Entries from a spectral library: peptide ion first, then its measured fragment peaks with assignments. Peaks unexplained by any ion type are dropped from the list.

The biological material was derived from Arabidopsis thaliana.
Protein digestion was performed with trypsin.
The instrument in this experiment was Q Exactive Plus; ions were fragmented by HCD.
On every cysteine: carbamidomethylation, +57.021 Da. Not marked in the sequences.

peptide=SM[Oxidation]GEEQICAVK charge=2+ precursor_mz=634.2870
x=101.071 y=35 (immonium Q)
x=129.102 y=77 (y1-H2O)
x=130.086 y=38 (y1-NH3)
x=133.043 y=18 (immonium C(cam))
x=147.113 y=71 (y1)
x=171.076 y=100 (b2-CH4SO)
x=235.074 y=53 (b2)
x=246.181 y=33 (y2)
x=292.096 y=19 (b3)
x=317.218 y=36 (y3)
x=444.172 y=19 (int. GEEQ)
x=477.248 y=93 (y4)
x=590.334 y=43 (y5)
x=718.394 y=17 (y6)
x=847.430 y=39 (y7)
x=1033.503 y=79 (y9)
Chance of being right: 99%

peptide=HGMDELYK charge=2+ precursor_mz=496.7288
x=102.055 y=5 (immonium E)
x=110.071 y=100 (immonium H)
x=129.102 y=38 (y1-H2O)
x=130.086 y=38 (y1-NH3)
x=136.076 y=76 (immonium Y)
x=147.113 y=38 (y1)
x=167.092 y=5 (a2)
x=195.088 y=25 (b2)
x=217.082 y=5 (int. DE-CO)
x=245.076 y=9 (int. DE)
x=292.165 y=4 (y2-H2O)
x=304.096 y=7 (int. GMD)
x=308.117 y=8 (b3-H2O)
x=310.175 y=22 (y2)
x=326.127 y=6 (b3)
x=358.161 y=6 (int. DEL)
x=376.116 y=5 (int. MDE)
x=423.261 y=5 (y3)
x=433.139 y=6 (int. GMDE)
x=441.154 y=20 (b4)
x=542.202 y=7 (a5)
x=570.196 y=31 (b5)
x=655.286 y=14 (a6)
x=665.266 y=4 (b6-H2O)
x=683.280 y=18 (b6)
x=855.387 y=8 (y7)
Chance of being right: 99%

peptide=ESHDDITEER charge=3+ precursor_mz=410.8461
x=102.055 y=18 (a1)
x=110.071 y=100 (immonium H)
x=112.087 y=8 (immonium R-NH3)
x=158.092 y=23 (y1-NH3)
x=175.119 y=75 (y1)
x=203.102 y=12 (int. TE-CO)
x=225.098 y=12 (int. SH)
x=231.097 y=11 (int. TE)
x=253.092 y=13 (int. HD)
x=286.151 y=10 (y2-H2O)
x=287.135 y=14 (y2-NH3)
x=304.161 y=83 (y2)
x=336.129 y=25 (b3-H2O)
x=368.120 y=25 (int. HDD)
x=415.192 y=23 (y3-H2O)
x=433.203 y=76 (y3)
x=451.156 y=36 (b4-H2O)
x=534.251 y=68 (y4)
x=566.183 y=85 (b5-H2O)
x=584.194 y=36 (b5)
Chance of being right: 99%

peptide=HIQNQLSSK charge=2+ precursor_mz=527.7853
x=101.072 y=4 (immonium Q)
x=110.072 y=100 (immonium H)
x=129.102 y=30 (y1-H2O)
x=130.086 y=13 (y1-NH3)
x=147.113 y=20 (y1)
x=216.135 y=8 (y2-H2O)
x=223.155 y=67 (a2)
x=234.144 y=19 (y2)
x=242.150 y=4 (int. IQ)
x=243.109 y=14 (int. QN)
x=247.130 y=6 (b4++)
x=251.150 y=27 (b2)
x=311.160 y=7 (b5++)
x=321.178 y=13 (y3)
x=356.191 y=4 (int. IQN)
x=361.197 y=13 (b3-H2O)
x=371.167 y=7 (int. QNQ)
x=379.210 y=4 (b3)
x=434.260 y=8 (y4)
x=484.250 y=4 (int. IQNQ)
x=493.251 y=8 (b4)
x=621.310 y=13 (b5)
x=676.359 y=5 (y6)
x=706.397 y=4 (a6)
x=734.388 y=5 (b6)
x=786.402 y=6 (y7-H2O)
x=787.394 y=11 (y7-NH3)
x=804.425 y=11 (y7)
x=917.499 y=8 (y8)
Chance of being right: 99%

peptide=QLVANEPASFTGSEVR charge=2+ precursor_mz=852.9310
x=101.071 y=34 (a1)
x=175.119 y=17 (y1)
x=214.155 y=47 (a2)
x=216.098 y=53 (int. NE-CO)
x=224.139 y=23 (b2-H2O)
x=225.123 y=10 (b2-NH3)
x=242.150 y=56 (b2)
x=244.092 y=9 (int. NE)
x=274.187 y=18 (y2)
x=323.208 y=10 (b3-H2O)
x=324.191 y=24 (b3-NH3)
x=547.284 y=9 (y5)
x=638.312 y=11 (b6-NH3)
x=648.330 y=9 (y6)
x=882.427 y=14 (y8)
x=1050.520 y=100 (y10)
x=1179.562 y=12 (y11)
x=1293.605 y=15 (y12)
x=1364.649 y=23 (y13)
x=1463.716 y=11 (y14)
Chance of being right: 99%